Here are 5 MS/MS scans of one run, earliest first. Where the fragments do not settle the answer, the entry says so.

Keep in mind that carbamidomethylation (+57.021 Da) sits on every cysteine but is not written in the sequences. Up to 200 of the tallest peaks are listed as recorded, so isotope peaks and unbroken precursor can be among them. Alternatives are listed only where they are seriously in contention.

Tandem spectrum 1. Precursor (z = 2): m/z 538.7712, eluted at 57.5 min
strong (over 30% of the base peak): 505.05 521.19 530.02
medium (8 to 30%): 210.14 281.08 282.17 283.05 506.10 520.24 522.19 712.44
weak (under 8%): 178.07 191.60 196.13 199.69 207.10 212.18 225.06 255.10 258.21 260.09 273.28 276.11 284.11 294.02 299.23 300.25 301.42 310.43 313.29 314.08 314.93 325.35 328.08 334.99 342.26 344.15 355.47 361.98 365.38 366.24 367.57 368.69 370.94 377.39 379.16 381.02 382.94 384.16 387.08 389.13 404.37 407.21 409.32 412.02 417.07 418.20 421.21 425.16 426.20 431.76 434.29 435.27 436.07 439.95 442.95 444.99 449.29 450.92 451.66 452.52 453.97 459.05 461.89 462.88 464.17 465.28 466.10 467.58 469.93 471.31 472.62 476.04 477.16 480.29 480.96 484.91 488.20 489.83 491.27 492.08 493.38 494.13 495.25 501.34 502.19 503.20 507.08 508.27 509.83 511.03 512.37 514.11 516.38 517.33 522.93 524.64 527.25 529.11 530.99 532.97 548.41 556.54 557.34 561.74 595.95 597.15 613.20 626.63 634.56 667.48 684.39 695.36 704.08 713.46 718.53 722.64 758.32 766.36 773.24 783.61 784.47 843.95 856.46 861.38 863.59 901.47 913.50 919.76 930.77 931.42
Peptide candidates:
1. (fo)-NGQDLGVAFK (0.65)
Measured neutral mass: 1075.528 Da
Annotated peaks: b3+ 328.08, y3+ 365.38, b4-NH3+ 426.20, y5+ 521.19, y5+ isotope 522.19, p-H2O++ 530.02, y6+ 634.56, b7+ 712.44, b7+ isotope 713.46, b8+ 783.61, b8+ isotope 784.47

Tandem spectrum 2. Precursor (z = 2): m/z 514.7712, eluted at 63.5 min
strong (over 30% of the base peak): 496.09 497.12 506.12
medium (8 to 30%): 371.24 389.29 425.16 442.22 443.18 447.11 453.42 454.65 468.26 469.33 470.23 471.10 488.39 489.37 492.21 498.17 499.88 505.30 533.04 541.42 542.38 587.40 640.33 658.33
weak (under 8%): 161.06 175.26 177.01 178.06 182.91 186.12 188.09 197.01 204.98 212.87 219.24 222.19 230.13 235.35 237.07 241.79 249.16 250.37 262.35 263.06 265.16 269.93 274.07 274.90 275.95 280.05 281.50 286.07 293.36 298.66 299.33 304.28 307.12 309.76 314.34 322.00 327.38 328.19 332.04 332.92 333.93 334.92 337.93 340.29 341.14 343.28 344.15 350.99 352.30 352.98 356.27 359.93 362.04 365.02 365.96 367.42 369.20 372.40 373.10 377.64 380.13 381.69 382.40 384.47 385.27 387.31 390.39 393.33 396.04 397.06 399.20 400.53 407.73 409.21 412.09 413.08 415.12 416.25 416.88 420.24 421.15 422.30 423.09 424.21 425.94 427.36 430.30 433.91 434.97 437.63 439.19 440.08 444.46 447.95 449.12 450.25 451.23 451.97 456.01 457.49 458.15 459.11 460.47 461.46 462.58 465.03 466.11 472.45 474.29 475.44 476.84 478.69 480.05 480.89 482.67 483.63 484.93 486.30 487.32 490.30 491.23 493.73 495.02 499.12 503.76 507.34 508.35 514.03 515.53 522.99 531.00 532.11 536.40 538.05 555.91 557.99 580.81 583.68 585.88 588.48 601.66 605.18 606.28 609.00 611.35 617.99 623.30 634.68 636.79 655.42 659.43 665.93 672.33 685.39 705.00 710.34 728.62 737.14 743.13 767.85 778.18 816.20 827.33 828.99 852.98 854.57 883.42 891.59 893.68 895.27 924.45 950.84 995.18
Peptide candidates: unassigned
Measured neutral mass: 1027.528 Da

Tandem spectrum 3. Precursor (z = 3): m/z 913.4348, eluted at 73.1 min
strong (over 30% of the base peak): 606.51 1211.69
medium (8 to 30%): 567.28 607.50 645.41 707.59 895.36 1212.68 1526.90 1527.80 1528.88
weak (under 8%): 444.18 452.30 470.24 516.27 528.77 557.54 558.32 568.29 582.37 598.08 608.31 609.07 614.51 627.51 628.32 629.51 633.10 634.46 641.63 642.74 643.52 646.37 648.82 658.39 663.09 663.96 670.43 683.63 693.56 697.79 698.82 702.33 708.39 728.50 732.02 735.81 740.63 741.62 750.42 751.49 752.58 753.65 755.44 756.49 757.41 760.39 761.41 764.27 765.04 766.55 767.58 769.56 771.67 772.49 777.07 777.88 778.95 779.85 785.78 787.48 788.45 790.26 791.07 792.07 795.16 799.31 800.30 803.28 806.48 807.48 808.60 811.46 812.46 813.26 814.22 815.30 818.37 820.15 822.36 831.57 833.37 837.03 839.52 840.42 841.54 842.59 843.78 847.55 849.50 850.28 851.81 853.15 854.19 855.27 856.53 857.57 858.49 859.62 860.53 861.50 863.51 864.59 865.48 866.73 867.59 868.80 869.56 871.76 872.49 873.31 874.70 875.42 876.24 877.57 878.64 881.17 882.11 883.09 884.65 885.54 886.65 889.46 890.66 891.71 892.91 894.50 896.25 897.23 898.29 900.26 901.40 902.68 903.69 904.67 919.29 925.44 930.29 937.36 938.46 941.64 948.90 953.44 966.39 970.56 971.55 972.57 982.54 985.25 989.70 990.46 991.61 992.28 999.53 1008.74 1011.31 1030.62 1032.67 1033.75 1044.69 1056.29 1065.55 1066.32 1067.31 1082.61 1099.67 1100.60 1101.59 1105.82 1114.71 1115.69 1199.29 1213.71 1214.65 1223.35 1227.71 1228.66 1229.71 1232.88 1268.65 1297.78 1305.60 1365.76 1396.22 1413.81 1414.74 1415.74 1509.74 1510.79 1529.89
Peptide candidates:
1. VGAN(deam)GEVETLEQGELPPQEDPSWQK (0.90)
Explained intensity: 42% | Protein match: Transcriptional repressor CTCF (CTCF, P49711) | Position in protein: 169-193 | Measured neutral mass: 2737.283 Da
Annotated peaks: y10++ 606.51, b7+ 628.32, b7+ isotope 629.51, y5+ 645.41, y5+ isotope 646.37, b14++ 707.59, y6+ 760.39, y6+ isotope 761.41, y14++ 820.15, y15++ 884.65, y7+ 889.46, b11+ 1100.60, b11+ isotope 1101.59, y9+ 1114.71, y9+ isotope 1115.69, y10+ 1211.69, y10+ isotope 1212.68, b12+ 1228.66, b12+ isotope 1229.71, b14+ 1414.74, b14+ isotope 1415.74, y13+ 1510.79, b15+ 1527.80, b15+ isotope 1528.88

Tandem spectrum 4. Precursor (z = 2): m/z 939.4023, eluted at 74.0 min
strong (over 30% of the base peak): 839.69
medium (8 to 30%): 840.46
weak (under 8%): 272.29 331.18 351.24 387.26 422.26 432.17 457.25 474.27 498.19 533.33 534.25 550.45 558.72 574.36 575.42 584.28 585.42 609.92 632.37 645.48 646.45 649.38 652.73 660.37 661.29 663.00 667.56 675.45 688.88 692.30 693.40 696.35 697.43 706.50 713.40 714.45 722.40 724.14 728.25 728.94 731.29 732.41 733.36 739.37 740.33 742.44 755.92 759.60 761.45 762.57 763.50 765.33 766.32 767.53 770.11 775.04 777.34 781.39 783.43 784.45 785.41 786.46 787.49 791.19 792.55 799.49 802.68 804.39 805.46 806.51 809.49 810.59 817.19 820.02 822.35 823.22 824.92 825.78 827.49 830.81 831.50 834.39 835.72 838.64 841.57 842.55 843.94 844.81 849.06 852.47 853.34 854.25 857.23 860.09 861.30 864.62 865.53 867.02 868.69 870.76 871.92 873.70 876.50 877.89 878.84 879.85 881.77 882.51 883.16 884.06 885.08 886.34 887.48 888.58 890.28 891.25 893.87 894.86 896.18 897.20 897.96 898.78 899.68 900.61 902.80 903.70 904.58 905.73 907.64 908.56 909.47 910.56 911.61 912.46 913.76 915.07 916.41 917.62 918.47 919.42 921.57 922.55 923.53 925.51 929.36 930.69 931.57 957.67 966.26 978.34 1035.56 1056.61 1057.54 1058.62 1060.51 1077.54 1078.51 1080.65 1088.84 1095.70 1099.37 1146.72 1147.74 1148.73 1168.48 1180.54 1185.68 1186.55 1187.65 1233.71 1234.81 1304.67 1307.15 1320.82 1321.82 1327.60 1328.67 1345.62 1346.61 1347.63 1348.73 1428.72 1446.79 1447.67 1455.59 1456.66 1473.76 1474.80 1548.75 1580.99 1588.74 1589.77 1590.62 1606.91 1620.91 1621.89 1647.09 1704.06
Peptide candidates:
1. (fo)-KTFQCELCSYTCPR (0.30)
Measured neutral mass: 1876.790 Da
Annotated peaks: y5+ 696.35, y5+ isotope 697.43, y6+ 783.43, y6+ isotope 784.45, a7+ 907.64, b7-H2O+ 917.62, p-H2O++ 930.69, y8+ 1056.61, y8+ isotope 1057.54, y9+ 1185.68

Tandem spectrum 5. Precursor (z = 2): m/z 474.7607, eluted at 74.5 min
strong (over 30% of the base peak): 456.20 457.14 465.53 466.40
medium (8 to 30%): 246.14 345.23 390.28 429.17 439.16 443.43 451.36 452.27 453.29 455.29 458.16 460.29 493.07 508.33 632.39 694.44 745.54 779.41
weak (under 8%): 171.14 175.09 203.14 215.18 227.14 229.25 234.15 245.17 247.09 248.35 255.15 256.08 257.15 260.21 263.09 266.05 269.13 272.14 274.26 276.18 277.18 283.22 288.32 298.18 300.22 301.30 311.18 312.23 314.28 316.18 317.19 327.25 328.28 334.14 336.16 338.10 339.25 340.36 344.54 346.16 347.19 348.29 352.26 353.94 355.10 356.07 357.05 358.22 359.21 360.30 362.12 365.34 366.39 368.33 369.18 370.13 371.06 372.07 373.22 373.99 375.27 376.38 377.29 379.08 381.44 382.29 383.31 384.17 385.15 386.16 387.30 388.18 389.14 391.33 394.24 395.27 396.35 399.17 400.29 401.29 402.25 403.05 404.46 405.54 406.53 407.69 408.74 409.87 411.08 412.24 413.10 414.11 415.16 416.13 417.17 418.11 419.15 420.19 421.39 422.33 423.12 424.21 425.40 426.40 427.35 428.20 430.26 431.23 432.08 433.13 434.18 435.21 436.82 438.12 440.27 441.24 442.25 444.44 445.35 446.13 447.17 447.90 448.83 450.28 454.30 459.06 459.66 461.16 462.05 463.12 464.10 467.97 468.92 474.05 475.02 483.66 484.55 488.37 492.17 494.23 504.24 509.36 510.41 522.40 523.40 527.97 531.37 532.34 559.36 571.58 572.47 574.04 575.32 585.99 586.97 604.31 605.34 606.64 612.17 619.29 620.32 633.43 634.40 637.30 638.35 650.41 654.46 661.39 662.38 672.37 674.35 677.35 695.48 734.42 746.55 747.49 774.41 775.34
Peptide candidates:
1. (fo)-LIGEYGLR (0.85)
Explained intensity: 21% | Protein match: Small ribosomal subunit protein uS4 (RPS9, P46781) | Position in protein: 31-38 | Measured neutral mass: 947.507 Da
Annotated peaks: y1+ 175.09, b2+ 255.15, y2+ 288.32, b3+ 312.23, y3+ 345.23, b4+ 441.24, p-H2O++ 465.53, y4+ 508.33, y4+ isotope 509.36, b5+ 604.31, b5+ isotope 605.34, y6+ 694.44, y6+ isotope 695.48, b7+ 774.41, b7+ isotope 775.34

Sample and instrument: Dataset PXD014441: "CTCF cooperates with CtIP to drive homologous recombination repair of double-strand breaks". The origin of the sample is Homo sapiens. Experimental condition: strain: HEK293T; material: cells; genotype: transient expression of SFB-tagged CTCF; treatment: untreated; dose: 0 Gy; extract: SFB tandem affinity pull-down (streptavidin, S-protein), in-gel trypsin digest. Proteins were cut into peptides with trypsin. Mass spectrometer Orbitrap Fusion Lumos, fragmentation CID. Fragment m/z values are accurate only to about 0.5.